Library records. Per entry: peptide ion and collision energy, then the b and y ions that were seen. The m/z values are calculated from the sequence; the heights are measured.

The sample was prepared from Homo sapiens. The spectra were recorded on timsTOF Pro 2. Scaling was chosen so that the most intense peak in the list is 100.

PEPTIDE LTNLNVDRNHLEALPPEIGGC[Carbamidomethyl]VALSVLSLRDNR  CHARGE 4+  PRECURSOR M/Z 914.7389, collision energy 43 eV
289.162	86	y2+
589.307	78	b10++
710.371	65	b12++
745.889	100	b13++
802.431	89	b14++
808.930	65	y15++
978.520	90	y18++
1027.047	71	y19++
1177.607	60	b10+
1183.628	40	y22++
1240.171	15	y23++
1603.855	21	b14+

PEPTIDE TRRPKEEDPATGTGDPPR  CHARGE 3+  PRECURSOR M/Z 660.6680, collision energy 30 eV
369.224	72	y3+
506.762	22	b8++
783.873	100	y15++
806.390	94	b15++
968.480	49	y10+

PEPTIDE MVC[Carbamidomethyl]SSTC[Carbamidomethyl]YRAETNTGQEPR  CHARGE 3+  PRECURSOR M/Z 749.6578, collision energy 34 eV
231.116	37	b2+
391.147	57	b3+
401.214	47	y3+
565.211	63	b5+
586.294	44	y5+
608.749	40	b10++
629.810	53	y11++
673.270	64	b11++
687.342	37	y6+
711.342	6	y12++
723.794	70	b12++
780.816	42	b13++
801.385	34	y7+
841.881	56	y14++
859.850	55	b15++
885.397	74	y15++
902.433	23	y8+
928.913	84	y16++
1008.929	99	y17++
1058.463	100	y18++

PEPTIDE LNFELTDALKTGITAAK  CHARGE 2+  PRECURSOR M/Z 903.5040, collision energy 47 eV
503.319	94	y5+
504.245	84	b4+
560.340	46	y6+
617.329	80	b5+
661.388	100	y7+
789.483	21	y8+
833.404	54	b7+
902.567	58	y9+
904.441	38	b8+
973.604	49	y10+
1088.631	75	y11+
1145.620	70	b10+
1189.679	24	y12+
1246.668	53	b11+
1302.763	53	y13+
1416.773	26	b13+
1431.805	40	y14+
1588.858	21	b15+

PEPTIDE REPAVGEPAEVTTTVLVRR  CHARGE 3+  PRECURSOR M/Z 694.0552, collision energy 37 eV
286.151	84	b2+
372.248	24	y6++
422.772	42	y7++
430.288	40	y3+
454.235	31	b9++
454.241	17	b4+
473.296	49	y8++
518.757	40	b10++
522.830	45	y9++
543.373	23	y4+
553.309	60	b5+
568.291	30	b11++
610.331	50	b6+
618.815	28	b12++
622.870	16	y11++
642.441	42	y5+
671.396	48	y12++
739.373	100	b7+
743.489	24	y6+
764.428	31	y14++
769.396	44	b15++
844.536	22	y7+
898.007	71	y17++
907.463	20	b9+
945.584	26	y8+
953.523	33	b18++
962.529	20	y18++
1036.506	50	b10+
1044.652	23	y9+
1135.574	31	b11+
1236.622	35	b12+
1337.670	37	b13+
1341.785	15	y12+

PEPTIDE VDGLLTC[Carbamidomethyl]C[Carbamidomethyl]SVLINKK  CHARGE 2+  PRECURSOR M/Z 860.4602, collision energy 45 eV
275.208	50	y2+
385.208	100	b4+
389.251	41	y3+
502.335	31	y4+
615.419	33	y5+
714.487	33	y6+
759.371	39	b7+
961.550	56	y8+
1105.502	6	b10+
1121.581	37	y9+
1218.586	31	b11+
1222.628	31	y10+
1335.712	30	y11+

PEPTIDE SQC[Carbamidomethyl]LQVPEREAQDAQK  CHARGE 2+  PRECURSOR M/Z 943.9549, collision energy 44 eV
489.213	65	b4+
589.294	64	y5+
617.271	69	b5+
660.331	9	y6+
945.475	100	y8+
1171.570	74	y10+

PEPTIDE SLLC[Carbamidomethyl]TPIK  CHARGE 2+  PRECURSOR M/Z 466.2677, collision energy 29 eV
357.250	49	y3+
458.297	39	y4+
618.328	11	y5+
731.412	100	y6+
844.496	14	y7+

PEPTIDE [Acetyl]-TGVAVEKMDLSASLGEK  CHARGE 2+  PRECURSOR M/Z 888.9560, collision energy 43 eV
276.155	100	y2+
470.261	71	b5+
858.439	65	b8+
1050.514	64	y10+
1244.619	52	b12+
1307.651	41	y12+